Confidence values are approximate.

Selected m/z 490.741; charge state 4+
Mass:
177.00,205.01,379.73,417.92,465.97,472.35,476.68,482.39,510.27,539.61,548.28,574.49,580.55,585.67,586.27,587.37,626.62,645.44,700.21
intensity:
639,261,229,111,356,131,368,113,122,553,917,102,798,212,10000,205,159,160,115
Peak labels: 177.00 = a2, 205.01 = b2, 379.73 = y6^2+, 465.97 = y8^2+, 539.61 = y9^2+, 548.28 = y13^3+, 586.27 = y14^3+
Candidate sequences:
1. GFNDKFC[+71.0371]FGDITIHFK, 70%
Observed mass: 1958.935 Da

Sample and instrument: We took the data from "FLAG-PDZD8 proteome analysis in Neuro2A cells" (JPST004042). In terms of species, the sample is from Mus musculus. The sample: strain: Neuro2A; material: cells; extract: anti-FLAG immunoprecipitate, SDS-PAGE separated. Enzymatic digestion was performed using trypsin. These spectra were measured on LTQ Orbitrap. MS2 resolution: low (0.5 m/z tolerance).